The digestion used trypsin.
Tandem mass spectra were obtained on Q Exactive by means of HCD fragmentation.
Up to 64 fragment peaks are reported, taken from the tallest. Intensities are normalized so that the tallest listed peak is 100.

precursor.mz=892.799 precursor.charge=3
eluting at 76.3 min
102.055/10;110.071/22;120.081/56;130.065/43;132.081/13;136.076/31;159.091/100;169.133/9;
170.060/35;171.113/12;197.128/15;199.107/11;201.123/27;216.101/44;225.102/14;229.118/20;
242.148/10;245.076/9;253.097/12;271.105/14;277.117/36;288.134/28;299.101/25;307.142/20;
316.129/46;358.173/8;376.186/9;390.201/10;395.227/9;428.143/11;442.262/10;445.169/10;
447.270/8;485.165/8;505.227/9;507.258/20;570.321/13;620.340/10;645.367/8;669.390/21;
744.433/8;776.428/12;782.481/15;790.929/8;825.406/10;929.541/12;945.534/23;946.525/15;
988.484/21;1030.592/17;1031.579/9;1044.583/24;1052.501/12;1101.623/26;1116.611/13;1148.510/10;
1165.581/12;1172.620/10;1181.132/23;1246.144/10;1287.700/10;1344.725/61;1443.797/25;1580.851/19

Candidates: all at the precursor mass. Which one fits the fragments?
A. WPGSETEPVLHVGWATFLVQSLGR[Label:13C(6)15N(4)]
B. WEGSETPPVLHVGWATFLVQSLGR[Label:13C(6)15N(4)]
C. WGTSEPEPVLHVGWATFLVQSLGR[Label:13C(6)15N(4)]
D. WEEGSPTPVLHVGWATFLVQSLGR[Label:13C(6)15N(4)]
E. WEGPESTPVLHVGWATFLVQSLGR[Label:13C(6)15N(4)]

Option D: WEEGSPTPVLHVGWATFLVQSLGR[Label:13C(6)15N(4)].

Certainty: confident, 99%
Assignments:
  102.055 imm. E
  110.071 imm. H
  120.081 imm. F
  159.091 imm. W
  169.133 internal-PV-CO
  171.113 internal-LG
  197.128 internal-PV
  199.107 internal-PT
  201.123 internal-SL
  242.148 y2
  288.134 a2
  316.129 b2
  395.227 internal-PTPV
  442.262 y4
  445.169 b3
  447.270 internal-PVLH
  570.321 y5
  645.367 internal-PTPVLH
  669.390 y6
  782.481 y7
  790.929 y14(2+)
  929.541 y8
  945.534 y17(2+)
  1030.592 y9
  1044.583 y19(2+)
  1101.623 y10
  1116.611 y21(2+)
  1172.620 y22-NH3(2+)
  1181.132 y22(2+)
  1287.700 y11
  1344.725 y12
  1443.797 y13
  1580.851 y14